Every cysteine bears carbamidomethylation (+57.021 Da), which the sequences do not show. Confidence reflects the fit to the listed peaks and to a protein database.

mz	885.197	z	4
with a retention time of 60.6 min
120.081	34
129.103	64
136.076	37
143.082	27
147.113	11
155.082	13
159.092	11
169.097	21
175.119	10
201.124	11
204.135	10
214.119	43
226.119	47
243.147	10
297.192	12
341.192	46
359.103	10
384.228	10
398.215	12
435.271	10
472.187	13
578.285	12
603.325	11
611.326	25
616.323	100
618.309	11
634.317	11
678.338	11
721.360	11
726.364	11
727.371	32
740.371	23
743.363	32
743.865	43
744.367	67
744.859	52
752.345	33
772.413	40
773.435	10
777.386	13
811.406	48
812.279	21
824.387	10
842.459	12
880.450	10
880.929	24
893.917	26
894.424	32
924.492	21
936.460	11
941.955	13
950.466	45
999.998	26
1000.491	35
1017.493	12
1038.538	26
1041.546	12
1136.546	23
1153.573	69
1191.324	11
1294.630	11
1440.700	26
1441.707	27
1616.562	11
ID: KNPMFKFETTMTSWGLVVSSIN(deam)NIAENVNHK, probability 95%
Modified residues: deamidation on N22 | Theoretical neutral mass: 3536.7432 Da | From protein: Cobalamin binding intrinsic factor (CBLIF, P27352) | Neutral mass: 3536.759 Da
Peak annotations:
* 1153.573 = y10
* 129.103 = y1-18
* 811.406 = y7
* 226.119 = b2-17
* 950.466 = b16^2
* 1000.491 = b17^2 iso1
* 120.081 = F immonium
* 894.424 = b15^2 iso1
* 1441.707 = y13 iso1
* 1038.538 = y9
* 999.998 = b17^2
* 1440.700 = y13
* 893.917 = b15^2
* 611.326 = y5
* 880.929 = precursor-17^4
* 740.371 = y6
* 1136.546 = b20^2
* 924.492 = y8
* 941.955 = b16-17^2
* 398.215 = y3
* 1041.546 = y19^2
* 147.113 = y1
* 618.309 = b5
* 159.092 = W immonium
* 678.338 = b11^2
* 243.147 = b2

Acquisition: Taxonomy: Homo sapiens. The proteins underwent trypsin digestion. MS/MS fragmentation: HCD.